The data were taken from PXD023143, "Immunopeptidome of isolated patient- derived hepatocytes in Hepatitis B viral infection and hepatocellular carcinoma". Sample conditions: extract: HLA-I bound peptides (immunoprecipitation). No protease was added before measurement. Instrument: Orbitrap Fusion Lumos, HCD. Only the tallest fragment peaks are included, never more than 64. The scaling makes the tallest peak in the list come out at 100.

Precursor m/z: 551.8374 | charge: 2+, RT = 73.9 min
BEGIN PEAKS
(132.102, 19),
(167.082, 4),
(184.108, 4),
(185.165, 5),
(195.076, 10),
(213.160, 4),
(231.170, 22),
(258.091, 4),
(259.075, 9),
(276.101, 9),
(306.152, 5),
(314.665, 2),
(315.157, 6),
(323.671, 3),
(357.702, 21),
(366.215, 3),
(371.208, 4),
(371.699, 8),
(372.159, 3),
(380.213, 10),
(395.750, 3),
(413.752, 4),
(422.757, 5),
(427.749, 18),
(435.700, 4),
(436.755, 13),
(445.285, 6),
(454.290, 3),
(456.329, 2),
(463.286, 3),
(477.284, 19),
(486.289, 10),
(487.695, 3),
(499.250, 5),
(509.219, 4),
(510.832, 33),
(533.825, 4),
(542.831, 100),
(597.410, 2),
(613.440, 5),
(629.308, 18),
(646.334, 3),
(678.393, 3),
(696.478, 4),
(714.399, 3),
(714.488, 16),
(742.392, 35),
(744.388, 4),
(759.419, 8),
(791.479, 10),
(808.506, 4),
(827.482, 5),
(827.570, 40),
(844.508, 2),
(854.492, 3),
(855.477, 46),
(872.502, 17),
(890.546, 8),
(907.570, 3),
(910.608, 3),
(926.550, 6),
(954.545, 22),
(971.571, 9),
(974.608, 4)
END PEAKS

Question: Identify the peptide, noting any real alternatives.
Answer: QM(ox)LTRILVI
Est. probability: 99%
Other candidates: none found

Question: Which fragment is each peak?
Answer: 132.10 -> y1; 231.17 -> y2; 613.44 -> y5; 714.49 -> y6; 827.57 -> y7; 974.61 -> y8; 276.10 -> b2; 646.33 -> b5; 323.67 -> b5++; 759.42 -> b6; 380.21 -> b6++; 872.50 -> b7; 436.76 -> b7++; 971.57 -> b8; 486.29 -> b8++; 213.16 -> y2-H2O; 696.48 -> y6-H2O; 910.61 -> y8-CH4SO; 258.09 -> b2-H2O; 259.08 -> b2-NH3; 372.16 -> b3-NH3; 629.31 -> b5-NH3; 314.67 -> b5-H2O++; 315.16 -> b5-NH3++; 742.39 -> b6-NH3; 371.21 -> b6-H2O++; 371.70 -> b6-NH3++; 808.51 -> b7-CH4SO; 854.49 -> b7-H2O; 855.48 -> b7-NH3; 427.75 -> b7-H2O++; 907.57 -> b8-CH4SO; 954.55 -> b8-NH3; 477.28 -> b8-H2O++; 844.51 -> a7; 542.83 -> p-H2O++

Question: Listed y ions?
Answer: y1, y2, y5, y6, y7 and y8.

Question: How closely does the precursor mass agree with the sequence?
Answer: The theoretical value, m/z 551.8363, yields a relative error of +2.0 ppm.

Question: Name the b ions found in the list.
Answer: b2, b5, b6, b7 and b8.

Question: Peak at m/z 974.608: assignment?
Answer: Identity of m/z 974.608: y8 - the last 8 residues (MLTRILVI), charge 1+.